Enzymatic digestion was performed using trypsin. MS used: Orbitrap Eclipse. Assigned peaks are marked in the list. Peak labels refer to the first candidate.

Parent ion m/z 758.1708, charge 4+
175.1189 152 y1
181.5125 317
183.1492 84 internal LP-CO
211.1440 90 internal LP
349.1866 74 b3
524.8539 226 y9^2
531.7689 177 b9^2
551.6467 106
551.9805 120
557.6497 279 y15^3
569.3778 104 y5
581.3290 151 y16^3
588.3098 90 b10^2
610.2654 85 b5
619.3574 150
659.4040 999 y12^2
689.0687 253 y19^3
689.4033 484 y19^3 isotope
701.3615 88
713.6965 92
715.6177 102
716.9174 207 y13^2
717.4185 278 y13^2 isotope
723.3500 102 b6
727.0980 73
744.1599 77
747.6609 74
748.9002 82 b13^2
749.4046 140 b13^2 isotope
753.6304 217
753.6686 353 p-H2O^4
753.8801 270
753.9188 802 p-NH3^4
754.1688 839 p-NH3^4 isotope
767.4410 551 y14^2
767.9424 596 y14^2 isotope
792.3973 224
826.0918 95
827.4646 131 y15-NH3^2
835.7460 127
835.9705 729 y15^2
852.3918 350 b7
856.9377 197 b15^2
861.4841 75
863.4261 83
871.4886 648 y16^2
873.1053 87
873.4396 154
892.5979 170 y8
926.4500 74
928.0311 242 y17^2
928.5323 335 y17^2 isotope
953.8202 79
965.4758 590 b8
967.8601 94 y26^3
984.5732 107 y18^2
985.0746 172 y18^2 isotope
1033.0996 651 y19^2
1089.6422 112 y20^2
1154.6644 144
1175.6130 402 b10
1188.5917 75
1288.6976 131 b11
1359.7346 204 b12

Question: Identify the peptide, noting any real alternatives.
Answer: KGYTC[Carbamidomethyl]LELPLIAHTDGPDRPLLPALLR
Probability: 99%

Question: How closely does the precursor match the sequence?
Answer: Calc. m/z 758.1706, error +0.3 ppm.

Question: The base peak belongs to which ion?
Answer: What appears at m/z 659.4040 is y12^2, namely the last 12 residues (GPDRPLLPALLR), charge 2+.

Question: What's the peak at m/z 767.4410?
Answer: m/z 767.4410, ion y14^2, the last 14 residues (TDGPDRPLLPALLR), charge 2+.